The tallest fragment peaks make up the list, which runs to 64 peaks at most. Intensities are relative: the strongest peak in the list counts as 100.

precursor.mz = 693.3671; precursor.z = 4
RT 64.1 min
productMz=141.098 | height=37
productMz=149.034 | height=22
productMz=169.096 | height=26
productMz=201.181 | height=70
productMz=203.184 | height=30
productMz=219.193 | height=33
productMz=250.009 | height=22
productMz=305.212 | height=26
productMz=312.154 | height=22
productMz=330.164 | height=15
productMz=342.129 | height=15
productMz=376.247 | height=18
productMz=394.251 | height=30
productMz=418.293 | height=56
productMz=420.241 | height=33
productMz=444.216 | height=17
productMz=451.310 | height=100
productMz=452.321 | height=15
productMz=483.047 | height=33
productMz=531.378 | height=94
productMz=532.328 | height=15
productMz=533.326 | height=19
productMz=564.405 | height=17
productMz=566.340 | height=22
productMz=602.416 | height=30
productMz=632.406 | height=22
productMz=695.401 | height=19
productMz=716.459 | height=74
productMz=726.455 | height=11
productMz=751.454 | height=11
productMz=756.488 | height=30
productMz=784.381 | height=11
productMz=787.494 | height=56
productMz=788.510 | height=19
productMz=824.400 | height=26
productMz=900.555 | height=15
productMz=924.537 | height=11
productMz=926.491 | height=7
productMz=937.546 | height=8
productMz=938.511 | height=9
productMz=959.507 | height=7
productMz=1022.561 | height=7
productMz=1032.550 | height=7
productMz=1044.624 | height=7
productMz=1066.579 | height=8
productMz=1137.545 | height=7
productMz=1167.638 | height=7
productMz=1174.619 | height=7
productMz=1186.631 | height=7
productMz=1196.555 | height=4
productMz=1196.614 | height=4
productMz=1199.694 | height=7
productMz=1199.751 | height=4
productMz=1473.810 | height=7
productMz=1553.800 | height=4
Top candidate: [+304.2054]-IIANALSSEPAC[+45.9877]LAEIEEDK[+304.2054] (confidence 90%)
Modified residues: an iTRAQ 8-plex tag on the N-terminus, methylthio (MMTS) blocking on C12 and an iTRAQ 8-plex tag on K20 | Chemical formula: C105[13C]14H200N28[15N]2O40S2 | Precursor mass error: +0.1 ppm | From protein: DNA-dependent protein kinase catalytic subunit (PRKDC, P78527) | Protein positions: 3336-3355 | Protein's organism: Homo sapiens | Neutral mass: 2769.439 Da
Fragment ions: [(305.212, "tag ion"), (418.293, "b1"), (451.310, "y1"), (531.378, "b2"), (566.340, "y2"), (602.416, "b3"), (716.459, "b4"), (784.381, "y11^2+"), (787.494, "b5")]

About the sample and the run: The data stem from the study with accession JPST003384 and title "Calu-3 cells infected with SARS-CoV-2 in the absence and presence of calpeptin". Organism: Homo sapiens. Recorded for this sample: strain: Calu-3; material: cells. The digestion used trypsin. Recorded on TripleTOF 5600.